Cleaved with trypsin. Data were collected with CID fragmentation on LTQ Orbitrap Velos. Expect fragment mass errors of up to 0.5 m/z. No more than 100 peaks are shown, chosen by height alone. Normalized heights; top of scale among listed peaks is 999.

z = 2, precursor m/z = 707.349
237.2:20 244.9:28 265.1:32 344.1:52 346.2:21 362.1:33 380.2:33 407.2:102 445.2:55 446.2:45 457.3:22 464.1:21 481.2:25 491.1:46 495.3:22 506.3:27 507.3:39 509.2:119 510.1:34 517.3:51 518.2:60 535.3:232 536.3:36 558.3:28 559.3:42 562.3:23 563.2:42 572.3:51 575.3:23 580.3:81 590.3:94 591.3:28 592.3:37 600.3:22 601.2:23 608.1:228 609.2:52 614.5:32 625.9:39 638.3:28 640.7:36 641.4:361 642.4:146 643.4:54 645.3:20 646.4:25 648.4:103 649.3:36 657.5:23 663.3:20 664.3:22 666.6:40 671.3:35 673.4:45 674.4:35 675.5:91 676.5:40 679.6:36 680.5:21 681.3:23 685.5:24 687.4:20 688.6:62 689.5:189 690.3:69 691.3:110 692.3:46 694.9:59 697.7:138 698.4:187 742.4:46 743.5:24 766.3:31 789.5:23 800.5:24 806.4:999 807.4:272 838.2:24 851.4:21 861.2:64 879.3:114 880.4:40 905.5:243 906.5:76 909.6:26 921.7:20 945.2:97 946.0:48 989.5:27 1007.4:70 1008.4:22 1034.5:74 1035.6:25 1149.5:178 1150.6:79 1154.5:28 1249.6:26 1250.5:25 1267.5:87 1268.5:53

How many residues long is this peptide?
12 amino acid residues.

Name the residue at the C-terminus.
Residue: lysine (K).

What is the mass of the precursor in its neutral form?
1412.683 Da, obtained as 2 × (m/z − 1.00728).

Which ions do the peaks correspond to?
407.2 [y3], 535.3 [y4], 648.4 [y5], 806.4 [y7], 905.5 [y8], 1034.5 [y9], 1149.5 [y10], 265.1 [b2], 380.2 [b3], 509.2 [b4], 608.1 [b5], 766.3 [b7], 879.3 [b8], 1007.4 [b9], 1154.5 [b10], 1267.5 [b11], 517.3 [y4-H2O], 362.1 [b3-H2O], 491.1 [b4-H2O], 590.3 [b5-H2O], 691.3 [b6-H2O], 989.5 [b9-H2O], 1249.6 [b11-H2O], 237.2 [a2], 481.2 [a4], 580.3 [a5], 681.3 [a6], 698.4 [parent-H2O 2+], 510.1 [b4 M+1], 536.3 [y4 M+1], 591.3 [b5-H2O M+1], 609.2 [b5 M+1], 649.3 [y5 M+1], 692.3 [b6-H2O M+1], 807.4 [y7 M+1], 880.4 [b8 M+1], 906.5 [y8 M+1], 1008.4 [b9 M+1], 1035.6 [y9 M+1], 1150.6 [y10 M+1], 1268.5 [b11 M+1]

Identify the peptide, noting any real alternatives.
YTDEVTGLQM(+15.99)IK
How sure: 99%